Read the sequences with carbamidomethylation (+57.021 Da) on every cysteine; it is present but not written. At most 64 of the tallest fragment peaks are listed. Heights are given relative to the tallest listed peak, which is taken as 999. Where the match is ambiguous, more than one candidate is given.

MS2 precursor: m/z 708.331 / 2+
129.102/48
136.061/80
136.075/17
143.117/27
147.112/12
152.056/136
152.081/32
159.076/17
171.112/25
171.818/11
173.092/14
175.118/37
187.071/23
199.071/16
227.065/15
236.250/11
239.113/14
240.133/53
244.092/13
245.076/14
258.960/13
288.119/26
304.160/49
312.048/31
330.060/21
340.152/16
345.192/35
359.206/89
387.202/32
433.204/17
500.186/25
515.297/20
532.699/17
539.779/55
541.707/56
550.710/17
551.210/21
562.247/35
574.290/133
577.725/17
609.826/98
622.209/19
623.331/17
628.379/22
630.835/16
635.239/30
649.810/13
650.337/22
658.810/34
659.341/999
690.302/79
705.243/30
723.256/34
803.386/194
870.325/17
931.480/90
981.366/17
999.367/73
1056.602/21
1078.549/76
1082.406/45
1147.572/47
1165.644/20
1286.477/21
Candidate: GIS[Phospho]FKLQEEER
Reliability: 0.99
PTMs: phosphorylation on S3 | Elemental formula: C58H95N16O23P | Monoisotopic mass: 1414.6494 Da | Matched intensity: 59% | Backbone bonds with an ion: 9 of 10 | Measured neutral mass: 1414.647 Da
Annotation:
129.102/48 = ?
136.061/80 = ?
136.075/17 = ?
143.117/27 = a2
147.112/12 = ?
152.056/136 = ?
152.081/32 = ?
159.076/17 = ?
171.112/25 = b2
171.818/11 = ?
173.092/14 = ?
175.118/37 = y1
187.071/23 = ?
199.071/16 = ?
227.065/15 = ?
236.250/11 = ?
239.113/14 = ?
240.133/53 = b3-H3PO4
244.092/13 = ?
245.076/14 = ?
258.960/13 = ?
288.119/26 = ?
304.160/49 = y2
312.048/31 = ?
330.060/21 = ?
340.152/16 = ?
345.192/35 = ?
359.206/89 = ?
387.202/32 = b4-H3PO4
433.204/17 = y3
500.186/25 = ?
515.297/20 = b5-H3PO4
532.699/17 = ?
539.779/55 = y8^2
541.707/56 = ?
550.710/17 = ?
551.210/21 = ?
562.247/35 = y4
574.290/133 = y9-H3PO4^2
577.725/17 = ?
609.826/98 = ?
622.209/19 = ?
623.331/17 = ?
628.379/22 = b6-H3PO4
630.835/16 = y10-H3PO4^2
635.239/30 = ?
649.810/13 = ?
650.337/22 = ?
658.810/34 = ?
659.341/999 = precursor-H3PO4^2
690.302/79 = y5
705.243/30 = ?
723.256/34 = ?
803.386/194 = y6
870.325/17 = ?
931.480/90 = y7
981.366/17 = ?
999.367/73 = ?
1056.602/21 = ?
1078.549/76 = y8
1082.406/45 = ?
1147.572/47 = y9-H3PO4
1165.644/20 = ?
1286.477/21 = ?

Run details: Species in the dataset: Saccharomyces cerevisiae and Homo sapiens. Recorded for this sample: extract: phosphopeptides (Fe(III)-IMAC enrichment). The experiment used Orbitrap Fusion Lumos as its mass spectrometer.